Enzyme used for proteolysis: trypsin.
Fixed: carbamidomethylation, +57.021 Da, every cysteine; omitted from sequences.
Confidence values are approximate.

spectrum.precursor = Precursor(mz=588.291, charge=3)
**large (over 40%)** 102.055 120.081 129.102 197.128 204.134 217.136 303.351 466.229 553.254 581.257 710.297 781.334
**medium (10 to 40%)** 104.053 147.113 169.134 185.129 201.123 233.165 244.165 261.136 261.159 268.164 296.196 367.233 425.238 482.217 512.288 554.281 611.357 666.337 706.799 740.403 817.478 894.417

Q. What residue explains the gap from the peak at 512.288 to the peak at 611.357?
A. The spacing comes out at 99.069. That corresponds to valine (V), residue mass 99.068.

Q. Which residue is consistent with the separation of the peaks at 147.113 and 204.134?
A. The spacing of 57.021 matches glycine (G), whose residue mass is 57.021.

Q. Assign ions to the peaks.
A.
  217.136 a2
  781.334 y7
  120.081 imm(F)
  581.257 y5
  204.134 y2
  129.102 y1-H2O
  710.297 y6
  197.128 internal-PV
  466.229 y4
  102.055 imm(E)
  185.129 internal-IA
  611.357 b6
  425.238 internal-PVVE
  367.233 internal-APVV
  169.134 internal-PV-CO
  296.196 internal-PVV
  512.288 b5
  147.113 y1
  268.164 internal-APV
  894.417 y8
  554.281 internal-PVVEE
  740.403 b7
  104.053 imm(M)

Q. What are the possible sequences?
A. MIAPVVEELAEDFDGK
Estimated confidence: 99%

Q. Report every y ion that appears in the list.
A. y1, y2, y4, y5, y6, y7 and y8.

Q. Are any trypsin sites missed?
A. No.

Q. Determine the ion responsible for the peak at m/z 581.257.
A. m/z 581.257 is identified as y5, representing the last 5 residues (DFDGK), charge 1+.

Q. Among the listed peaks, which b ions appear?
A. b5, b6 and b7.